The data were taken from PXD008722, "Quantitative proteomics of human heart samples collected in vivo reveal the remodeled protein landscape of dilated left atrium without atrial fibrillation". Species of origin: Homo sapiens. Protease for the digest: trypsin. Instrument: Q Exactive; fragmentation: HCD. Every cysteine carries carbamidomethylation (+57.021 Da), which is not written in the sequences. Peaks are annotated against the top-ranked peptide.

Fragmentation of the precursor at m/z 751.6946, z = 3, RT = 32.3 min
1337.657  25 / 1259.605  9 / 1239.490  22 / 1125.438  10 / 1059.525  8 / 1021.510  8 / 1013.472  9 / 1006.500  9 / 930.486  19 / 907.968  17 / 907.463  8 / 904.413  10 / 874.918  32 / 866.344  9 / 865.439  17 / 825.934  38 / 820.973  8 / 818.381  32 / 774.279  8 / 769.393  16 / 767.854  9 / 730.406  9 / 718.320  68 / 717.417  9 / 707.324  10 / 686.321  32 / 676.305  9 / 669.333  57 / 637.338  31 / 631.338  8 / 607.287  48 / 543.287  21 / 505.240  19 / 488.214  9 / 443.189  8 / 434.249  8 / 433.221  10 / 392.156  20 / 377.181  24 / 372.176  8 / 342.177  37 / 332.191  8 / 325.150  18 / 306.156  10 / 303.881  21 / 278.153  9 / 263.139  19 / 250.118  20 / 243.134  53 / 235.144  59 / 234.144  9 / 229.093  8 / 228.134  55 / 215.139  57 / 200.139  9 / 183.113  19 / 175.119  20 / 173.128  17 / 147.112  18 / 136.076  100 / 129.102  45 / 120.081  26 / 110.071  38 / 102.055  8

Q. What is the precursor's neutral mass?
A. Taking the proton mass 1.00728 off the m/z and then multiplying by 3 gives 2252.062 Da.

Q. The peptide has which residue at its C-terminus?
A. R = arginine.

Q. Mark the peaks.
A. 136.076 imm(Y); 718.320 y(12)^2; 215.139 LT internal; 669.333 y(12)-98^2; 228.134 b(2); 607.287 y(5); 825.934 y(15)-98^2; 110.071 imm(H); 342.177 b(3); 686.321 y(12)-64^2; 874.918 y(15)^2; 818.381 y(14)^2; 1337.657 y(12)-98; 543.287 y(5)-64; 175.119 y(1); 392.156 y(3)-17; 505.240 b(4); 325.150 b(3)-17; 907.968 y(16)-98^2 iso1; 769.393 y(14)-98^2; 306.156 PAH internal; 904.413 y(8)-98; 767.854 y(13)^2; 676.305 y(6)-98; 488.214 b(4)-17; 1013.472 y(17)^2; 200.139 a(2); 907.463 y(16)-98^2; 229.093 NN internal; 434.249 PAHK internal; 774.279 y(6); 1021.510 y(18)-98^2

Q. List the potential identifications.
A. INNYLTVPAHKLDS(ph)PTM(ox)SR, 95%

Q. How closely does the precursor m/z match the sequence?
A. The m/z calculates to 751.6960, so the error is -1.8 ppm.

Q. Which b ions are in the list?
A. b2, b3 and b4.

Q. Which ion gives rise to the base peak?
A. The annotation at m/z 136.076 is imm(Y), which stands for the immonium ion of tyrosine.

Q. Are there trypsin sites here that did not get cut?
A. 1, after K11.